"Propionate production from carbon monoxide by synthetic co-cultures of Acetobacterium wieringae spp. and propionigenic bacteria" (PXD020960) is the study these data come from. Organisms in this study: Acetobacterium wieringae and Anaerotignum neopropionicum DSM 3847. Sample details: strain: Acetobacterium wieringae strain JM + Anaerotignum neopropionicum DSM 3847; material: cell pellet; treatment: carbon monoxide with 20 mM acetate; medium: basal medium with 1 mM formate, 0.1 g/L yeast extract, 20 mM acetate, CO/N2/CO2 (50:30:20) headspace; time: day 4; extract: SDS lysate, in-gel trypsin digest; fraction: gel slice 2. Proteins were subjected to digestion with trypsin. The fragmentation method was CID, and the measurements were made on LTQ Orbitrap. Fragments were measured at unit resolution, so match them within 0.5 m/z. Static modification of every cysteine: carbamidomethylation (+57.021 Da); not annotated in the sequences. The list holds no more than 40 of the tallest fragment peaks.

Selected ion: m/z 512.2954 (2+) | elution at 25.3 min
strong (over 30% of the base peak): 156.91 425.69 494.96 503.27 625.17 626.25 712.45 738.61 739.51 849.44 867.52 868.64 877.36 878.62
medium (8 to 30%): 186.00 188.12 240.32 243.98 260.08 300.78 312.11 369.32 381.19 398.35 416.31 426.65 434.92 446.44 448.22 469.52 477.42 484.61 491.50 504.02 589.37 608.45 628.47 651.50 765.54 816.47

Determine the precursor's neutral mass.
The expression (m/z − 1.00728) × 2 evaluates to 1022.576 Da.

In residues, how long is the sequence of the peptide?
Its length is 9 residues.

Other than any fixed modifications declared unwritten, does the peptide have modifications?
No, nothing to report.

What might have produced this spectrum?
GVELDHLIK
Est. probability: 99%

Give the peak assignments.
260.08 y2, 625.17 y5, 738.61 y6, 867.52 y7, 156.91 b2, 651.50 b6, 877.36 b8, 381.19 b4-H2O, 503.27 precursor-H2O++, 739.51 y6 iso1, 868.64 y7 iso1

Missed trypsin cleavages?
None present.